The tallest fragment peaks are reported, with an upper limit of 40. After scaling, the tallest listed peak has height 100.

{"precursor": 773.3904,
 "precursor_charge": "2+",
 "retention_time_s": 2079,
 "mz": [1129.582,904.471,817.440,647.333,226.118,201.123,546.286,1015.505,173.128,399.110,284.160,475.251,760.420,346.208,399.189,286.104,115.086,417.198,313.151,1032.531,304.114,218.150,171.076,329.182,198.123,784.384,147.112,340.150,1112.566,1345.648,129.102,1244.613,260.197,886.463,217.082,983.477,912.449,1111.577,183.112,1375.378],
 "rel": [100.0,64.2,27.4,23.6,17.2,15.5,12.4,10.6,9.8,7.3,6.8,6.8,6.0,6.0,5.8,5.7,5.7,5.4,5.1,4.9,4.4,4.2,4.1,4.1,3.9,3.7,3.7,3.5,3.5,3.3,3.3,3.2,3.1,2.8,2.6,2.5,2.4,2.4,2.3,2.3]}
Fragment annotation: 147.112 y1 | 218.150 y2 | 346.208 y3 | 475.251 y4 | 546.286 y5 | 647.333 y6 | 760.420 y7 | 817.440 y8 | 904.471 y9 | 1032.531 y10 | 1129.582 y11 | 1244.613 y12 | 1345.648 y13 | 201.123 b2 | 417.198 b4 | 129.102 y1-H2O | 329.182 y3-NH3 | 886.463 y9-H2O | 1015.505 y10-NH3 | 1111.577 y11-H2O | 1112.566 y11-NH3 | 183.112 b2-H2O | 284.160 b3-H2O | 399.189 b4-H2O | 173.128 a2 | 198.123 internal PQ-CO | 217.082 internal TD | 226.118 internal PQ | 286.104 internal STD-H2O | 304.114 internal STD | 313.151 internal PQS
Leading candidate: LSTDPQSGLTAEQAK
How sure: almost certain, 99%
Lower-ranked matches: none found
Modifications: none
Formula: C64H108N18O26
Error: -1.3 ppm
Share of listed intensity explained: 92%
Cleavages seen: 13 of 14
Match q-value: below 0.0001
Observed mass: 1544.766 Da
Residues the ladder does not order: L1-S2

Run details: The origin of the sample is Schistosoma mansoni. Conditions of this sample: material: esophageal fragment of adult worm; time: adult, 45 days after mouse infection. The proteins underwent trypsin digestion. The measurements were made on Q Exactive HF.